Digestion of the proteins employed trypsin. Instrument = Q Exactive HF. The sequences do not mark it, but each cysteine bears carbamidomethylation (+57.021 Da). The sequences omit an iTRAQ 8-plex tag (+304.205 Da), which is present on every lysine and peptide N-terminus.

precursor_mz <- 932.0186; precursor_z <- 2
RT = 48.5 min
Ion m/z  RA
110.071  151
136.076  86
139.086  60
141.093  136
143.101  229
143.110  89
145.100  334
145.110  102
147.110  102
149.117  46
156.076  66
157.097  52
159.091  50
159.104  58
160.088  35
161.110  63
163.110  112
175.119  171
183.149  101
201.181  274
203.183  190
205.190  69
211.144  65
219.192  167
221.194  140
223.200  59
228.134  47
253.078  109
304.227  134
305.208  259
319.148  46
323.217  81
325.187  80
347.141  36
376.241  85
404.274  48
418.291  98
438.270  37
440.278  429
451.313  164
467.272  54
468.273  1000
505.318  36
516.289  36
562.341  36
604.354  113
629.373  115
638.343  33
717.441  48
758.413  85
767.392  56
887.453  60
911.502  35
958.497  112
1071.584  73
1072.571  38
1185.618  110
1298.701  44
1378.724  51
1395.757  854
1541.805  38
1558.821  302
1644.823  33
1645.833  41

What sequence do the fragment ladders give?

Converting the precursor at m/z 932.0186 (2+) to neutral mass gives 1862.023 Da.

From the C-terminus, the y series, with water plus one proton (19.018) as its origin:
y1 175.119: +156.101 = R
y ion 516.289: +341.170 = a gap, left open
y ion 629.373: +113.084 = L/I
y ion 758.413: +129.040 = E
y ion 887.453: +129.040 = E
y ion 958.497: +71.044 = A
y ion 1071.584: +113.087 = L/I
y ion 1185.618: +114.034 = N
y ion 1298.701: +113.083 = L/I
y ion 1395.757: +97.056 = P
Subtract the last y ion from the whole peptide (MH+): 467.27 = Y with the terminal +304.21

What the steps support is YPLNLAEEL[gap 341.170]R; they leave the rest open. Each L may be isoleucine.

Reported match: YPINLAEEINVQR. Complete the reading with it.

- NVQ: calculated 341.170, observed 341.170
Total: 1862.020 Da calculated, 1862.023 Da from the precursor.

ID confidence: 99%
Marked peaks:
b1	468.27
y12	1395.76
a1	440.28
y1	175.12
y5	629.37
y8	958.50
y10	1185.62
immonium Y	136.08
y6	758.41
int PIN	325.19
y9	1071.58
y7	887.45
y12-NH3	1378.72
y11	1298.70
int PINL	438.27
y4	516.29